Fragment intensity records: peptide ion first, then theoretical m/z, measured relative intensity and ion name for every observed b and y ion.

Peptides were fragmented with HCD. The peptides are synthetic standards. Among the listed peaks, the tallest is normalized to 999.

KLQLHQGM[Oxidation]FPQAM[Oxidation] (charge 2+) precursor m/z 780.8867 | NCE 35
> Masse 166.0532 Int. 999 <y1+>
> Masse 237.0903 Int. 334 <y2+>
> Masse 242.1863 Int. 39 <b2+>
> Masse 365.1489 Int. 38 <y3+>
> Masse 370.2449 Int. 62 <b3+>
> Masse 403.2376 Int. 40 <b7++>
> Masse 462.2017 Int. 389 <y4+>
> Masse 476.7553 Int. 152 <b8++>
> Masse 483.3289 Int. 44 <b4+>
> Masse 550.2895 Int. 152 <b9++>
> Masse 598.8159 Int. 56 <b10++>
> Masse 620.3879 Int. 172 <b5+>
> Masse 662.8452 Int. 57 <b11++>
> Masse 698.3637 Int. 41 <b12++>
> Masse 748.4464 Int. 82 <b6+>
> Masse 805.4679 Int. 53 <b7+>
> Masse 952.5033 Int. 101 <b8+>
> Masse 1099.5717 Int. 98 <b9+>

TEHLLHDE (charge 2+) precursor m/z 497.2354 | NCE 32
> Masse 148.0604 Int. 96 <y1+>
> Masse 231.0975 Int. 186 <b2+>
> Masse 263.0874 Int. 302 <y2+>
> Masse 366.1954 Int. 127 <b6++>
> Masse 368.1565 Int. 327 <b3+>
> Masse 382.1903 Int. 999 <y6++>
> Masse 400.1463 Int. 432 <y3+>
> Masse 423.7089 Int. 247 <b7++>
> Masse 446.7116 Int. 71 <y7++>
> Masse 481.2405 Int. 187 <b4+>
> Masse 513.2303 Int. 301 <y4+>
> Masse 594.3246 Int. 140 <b5+>
> Masse 626.3144 Int. 267 <y5+>
> Masse 731.3835 Int. 44 <b6+>
> Masse 763.3734 Int. 364 <y6+>
> Masse 846.4105 Int. 14 <b7+>
> Masse 892.4159 Int. 25 <y7+>

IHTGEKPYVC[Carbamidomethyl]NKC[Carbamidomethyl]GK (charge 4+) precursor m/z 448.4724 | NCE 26
> Masse 147.1128 Int. 42 <y1+>
> Masse 204.1343 Int. 29 <y2+>
> Masse 251.1503 Int. 425 <b2+>
> Masse 303.6550 Int. 41 <y5++>
> Masse 333.6821 Int. 55 <b6++>
> Masse 352.1979 Int. 62 <b3+>
> Masse 364.1649 Int. 113 <y3+>
> Masse 375.8442 Int. 560 <y9+++>
> Masse 418.5425 Int. 34 <y10+++>
> Masse 433.2046 Int. 80 <y7++>
> Masse 480.5638 Int. 126 <y12+++>
> Masse 492.2599 Int. 42 <y4+>
> Masse 513.2744 Int. 45 <b9++>
> Masse 514.2464 Int. 999 <y13+++>
> Masse 514.7363 Int. 173 <y8++>
> Masse 538.2620 Int. 189 <b5+>
> Masse 548.9255 Int. 50 <b14+++>
> Masse 559.9327 Int. 411 <y14+++>
> Masse 563.2626 Int. 741 <y9++>
> Masse 606.3028 Int. 26 <y5+>
> Masse 627.3101 Int. 25 <y10++>
> Masse 666.3569 Int. 45 <b6+>
> Masse 691.8314 Int. 46 <y11++>
> Masse 720.3421 Int. 76 <y12++>
> Masse 766.3334 Int. 97 <y6+>
> Masse 865.4019 Int. 53 <y7+>

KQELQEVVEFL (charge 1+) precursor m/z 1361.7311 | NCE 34
> Masse 257.1608 Int. 165 <b2+>
> Masse 279.1703 Int. 32 <y2+>
> Masse 386.2034 Int. 251 <b3+>
> Masse 408.2129 Int. 15 <y3+>
> Masse 499.2875 Int. 264 <b4+>
> Masse 627.3461 Int. 371 <b5+>
> Masse 756.3887 Int. 637 <b6+>
> Masse 855.4570 Int. 999 <b7+>
> Masse 954.5255 Int. 599 <b8+>
> Masse 1083.5681 Int. 405 <b9+>
> Masse 1230.6365 Int. 193 <b10+>

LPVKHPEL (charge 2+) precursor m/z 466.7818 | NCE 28
> Masse 132.1019 Int. 28 <y1+>
> Masse 211.1441 Int. 57 <b2+>
> Masse 261.1445 Int. 13 <y2+>
> Masse 310.2125 Int. 16 <b3+>
> Masse 336.7132 Int. 5 <b6++>
> Masse 358.1973 Int. 206 <y3+>
> Masse 361.7134 Int. 11 <y6++>
> Masse 401.2345 Int. 160 <b7++>
> Masse 410.2398 Int. 999 <y7++>
> Masse 438.3075 Int. 32 <b4+>
> Masse 495.2562 Int. 52 <y4+>
> Masse 575.3664 Int. 38 <b5+>
> Masse 623.3511 Int. 93 <y5+>
> Masse 672.4191 Int. 4 <b6+>
> Masse 722.4196 Int. 153 <y6+>
> Masse 819.4723 Int. 191 <y7+>

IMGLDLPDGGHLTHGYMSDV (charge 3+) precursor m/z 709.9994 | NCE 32
> Masse 118.0863 Int. 62 <y1+>
> Masse 233.1132 Int. 136 <y2+>
> Masse 245.1318 Int. 559 <b2+>
> Masse 302.1533 Int. 525 <b3+>
> Masse 320.1452 Int. 117 <y3+>
> Masse 451.1857 Int. 70 <y4+>
> Masse 530.2643 Int. 59 <b5+>
> Masse 637.2852 Int. 127 <y12++>
> Masse 743.3250 Int. 999 <y14++>
> Masse 799.8670 Int. 318 <y15++>
> Masse 808.3294 Int. 216 <y7+>
> Masse 857.3805 Int. 122 <y16++>
> Masse 909.3771 Int. 153 <y8+>
> Masse 942.4332 Int. 304 <y18++>
> Masse 1007.9535 Int. 70 <y19++>
> Masse 1022.4612 Int. 64 <y9+>
> Masse 1159.5200 Int. 144 <y10+>
> Masse 1273.5630 Int. 116 <y12+>
> Masse 1388.5900 Int. 74 <y13+>
> Masse 1485.6427 Int. 825 <y14+>

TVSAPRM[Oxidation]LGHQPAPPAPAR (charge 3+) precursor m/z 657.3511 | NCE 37
> Masse 175.1190 Int. 280 <y1+>
> Masse 201.1234 Int. 153 <b2+>
> Masse 288.1554 Int. 67 <b3+>
> Masse 304.6794 Int. 338 <y6++>
> Masse 343.2088 Int. 77 <y3+>
> Masse 414.2459 Int. 76 <y4+>
> Masse 511.2987 Int. 221 <y5+>
> Masse 533.7767 Int. 101 <b10++>
> Masse 597.8060 Int. 67 <b11++>
> Masse 608.3515 Int. 638 <y6+>
> Masse 679.3886 Int. 95 <y7+>
> Masse 776.4413 Int. 999 <y8+>
> Masse 885.4650 Int. 77 <y17++>
> Masse 929.4873 Int. 130 <b9+>
> Masse 1066.5463 Int. 74 <b10+>

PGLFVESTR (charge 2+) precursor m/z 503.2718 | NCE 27
> Masse 155.0815 Int. 733 <b2+>
> Masse 175.1190 Int. 58 <y1+>
> Masse 268.1656 Int. 677 <b3+>
> Masse 363.1987 Int. 138 <y3+>
> Masse 415.2340 Int. 274 <b4+>
> Masse 492.2412 Int. 452 <y4+>
> Masse 514.3024 Int. 147 <b5+>
> Masse 591.3097 Int. 697 <y5+>
> Masse 643.3450 Int. 69 <b6+>
> Masse 738.3781 Int. 999 <y6+>
> Masse 851.4622 Int. 349 <y7+>
> Masse 908.4836 Int. 756 <y8+>

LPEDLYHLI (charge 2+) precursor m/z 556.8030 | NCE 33
> Masse 132.1019 Int. 27 <y1+>
> Masse 211.1441 Int. 108 <b2+>
> Masse 245.1860 Int. 183 <y2+>
> Masse 329.6998 Int. 5 <y5++>
> Masse 340.1867 Int. 22 <b3+>
> Masse 382.2449 Int. 293 <y3+>
> Masse 434.7136 Int. 433 <b7++>
> Masse 455.2137 Int. 131 <b4+>
> Masse 491.2556 Int. 76 <b8++>
> Masse 500.2609 Int. 999 <y8++>
> Masse 545.3082 Int. 99 <y4+>
> Masse 568.2977 Int. 32 <b5+>
> Masse 658.3923 Int. 62 <y5+>
> Masse 731.3610 Int. 94 <b6+>
> Masse 773.4192 Int. 253 <y6+>
> Masse 868.4199 Int. 224 <b7+>
> Masse 902.4618 Int. 320 <y7+>
> Masse 981.5040 Int. 21 <b8+>
> Masse 999.5146 Int. 216 <y8+>

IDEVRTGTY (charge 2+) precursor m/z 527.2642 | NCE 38
> Masse 182.0812 Int. 174 <y1+>
> Masse 229.1183 Int. 243 <b2+>
> Masse 283.1288 Int. 56 <y2+>
> Masse 340.1503 Int. 11 <y3+>
> Masse 358.1609 Int. 55 <b3+>
> Masse 386.2034 Int. 3 <b7++>
> Masse 441.1980 Int. 16 <y4+>
> Masse 457.2293 Int. 7 <b4+>
> Masse 597.2991 Int. 195 <y5+>
> Masse 613.3304 Int. 36 <b5+>
> Masse 696.3675 Int. 495 <y6+>
> Masse 771.3995 Int. 36 <b7+>
> Masse 825.4101 Int. 648 <y7+>
> Masse 872.4472 Int. 34 <b8+>
> Masse 940.4371 Int. 999 <y8+>

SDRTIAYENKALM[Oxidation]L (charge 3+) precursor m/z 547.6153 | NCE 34
> Masse 132.1019 Int. 245 <y1+>
> Masse 203.0663 Int. 17 <b2+>
> Masse 230.6112 Int. 19 <b4++>
> Masse 279.1373 Int. 198 <y2+>
> Masse 287.1532 Int. 18 <b5++>
> Masse 322.6718 Int. 29 <b6++>
> Masse 359.1674 Int. 84 <b3+>
> Masse 392.2214 Int. 50 <y3+>
> Masse 404.2034 Int. 7 <b7++>
> Masse 460.2150 Int. 179 <b4+>
> Masse 463.2585 Int. 22 <y4+>
> Masse 468.7247 Int. 9 <b8++>
> Masse 499.2548 Int. 6 <y8++>
> Masse 525.7462 Int. 11 <b9++>
> Masse 573.2991 Int. 374 <b5+>
> Masse 589.7936 Int. 55 <b10++>
> Masse 591.3535 Int. 60 <y5+>
> Masse 625.3122 Int. 297 <b11++>
> Masse 644.3362 Int. 999 <b6+>
> Masse 681.8542 Int. 128 <b12++>
> Masse 705.3964 Int. 146 <y6+>
> Masse 807.3995 Int. 280 <b7+>
> Masse 834.4390 Int. 81 <y7+>
> Masse 936.4421 Int. 132 <b8+>
> Masse 997.5023 Int. 24 <y8+>
> Masse 1050.4851 Int. 92 <b9+>
> Masse 1178.5801 Int. 15 <b10+>

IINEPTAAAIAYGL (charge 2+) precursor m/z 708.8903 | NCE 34
> Masse 132.1019 Int. 672 <y1+>
> Masse 189.1234 Int. 960 <y2+>
> Masse 227.1754 Int. 456 <b2+>
> Masse 341.2183 Int. 275 <b3+>
> Masse 352.1867 Int. 596 <y3+>
> Masse 423.2238 Int. 54 <y4+>
> Masse 470.2609 Int. 212 <b4+>
> Masse 536.3079 Int. 74 <y5+>
> Masse 668.3614 Int. 67 <b6+>
> Masse 739.3985 Int. 205 <b7+>
> Masse 810.4356 Int. 511 <b8+>
> Masse 881.4727 Int. 999 <b9+>
> Masse 994.5568 Int. 187 <b10+>
> Masse 1065.5939 Int. 113 <b11+>
> Masse 1303.6892 Int. 58 <y13+>

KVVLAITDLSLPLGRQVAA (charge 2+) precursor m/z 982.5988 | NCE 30
> Masse 161.0921 Int. 8 <y2+>
> Masse 228.1707 Int. 75 <b2+>
> Masse 327.2391 Int. 216 <b3+>
> Masse 388.2191 Int. 8 <y4+>
> Masse 440.3231 Int. 238 <b4+>
> Masse 511.3603 Int. 413 <b5+>
> Masse 544.3202 Int. 33 <y5+>
> Masse 601.3416 Int. 157 <y6+>
> Masse 624.4443 Int. 429 <b6+>
> Masse 714.4257 Int. 37 <y7+>
> Masse 725.4920 Int. 116 <b7+>
> Masse 788.9929 Int. 32 <b15++>
> Masse 811.4785 Int. 999 <y8+>
> Masse 840.5189 Int. 168 <b8+>
> Masse 853.0222 Int. 68 <b16++>
> Masse 902.5564 Int. 188 <b17++>
> Masse 924.5625 Int. 221 <y9+>
> Masse 938.0750 Int. 138 <b18++>
> Masse 953.6030 Int. 163 <b9+>
> Masse 1011.5945 Int. 390 <y10+>
> Masse 1040.6350 Int. 112 <b10+>
> Masse 1124.6786 Int. 314 <y11+>
> Masse 1153.7191 Int. 131 <b11+>
> Masse 1239.7056 Int. 215 <y12+>
> Masse 1250.7719 Int. 10 <b12+>
> Masse 1340.7533 Int. 430 <y13+>
> Masse 1363.8560 Int. 11 <b13+>
> Masse 1453.8373 Int. 125 <y14+>
> Masse 1524.8744 Int. 52 <y15+>
> Masse 1637.9585 Int. 7 <y16+>